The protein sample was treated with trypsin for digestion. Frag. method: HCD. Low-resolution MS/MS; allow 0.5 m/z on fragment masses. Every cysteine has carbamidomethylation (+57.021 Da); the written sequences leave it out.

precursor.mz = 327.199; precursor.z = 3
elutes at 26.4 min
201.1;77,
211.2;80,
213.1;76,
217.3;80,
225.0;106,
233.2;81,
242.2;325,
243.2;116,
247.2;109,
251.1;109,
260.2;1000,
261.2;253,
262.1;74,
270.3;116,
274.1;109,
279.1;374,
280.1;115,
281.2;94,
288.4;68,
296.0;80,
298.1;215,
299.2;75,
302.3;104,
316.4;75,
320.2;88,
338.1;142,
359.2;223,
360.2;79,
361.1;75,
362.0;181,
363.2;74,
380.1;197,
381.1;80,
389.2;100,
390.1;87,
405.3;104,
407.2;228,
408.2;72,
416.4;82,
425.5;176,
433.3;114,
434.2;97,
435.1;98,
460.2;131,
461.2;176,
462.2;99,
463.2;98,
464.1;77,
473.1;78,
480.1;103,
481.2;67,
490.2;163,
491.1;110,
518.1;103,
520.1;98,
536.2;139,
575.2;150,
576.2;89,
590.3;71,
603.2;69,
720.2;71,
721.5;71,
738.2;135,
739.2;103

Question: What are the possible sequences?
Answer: LKYDTVIK - very high

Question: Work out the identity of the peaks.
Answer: 242.2 is b2, 260.2 is y2, 279.1 is y5-H2O++, 288.4 is y5++, 359.2 is y3, 360.2 is y3 isotope, 405.3 is b3, 460.2 is y4, 520.1 is b4, 575.2 is y5, 603.2 is b5-H2O, 720.2 is b6, 738.2 is y6

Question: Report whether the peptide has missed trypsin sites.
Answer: 1 skipped, after K2.

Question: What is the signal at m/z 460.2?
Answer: For m/z 460.2, the assignment is y4: the last 4 residues (TVIK), charge 1+.

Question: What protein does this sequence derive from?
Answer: Protein YwqI (ywqI, P96721), residues 6 to 13.

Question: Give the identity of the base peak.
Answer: m/z 260.2: y2, the last 2 residues (IK), charge 1+.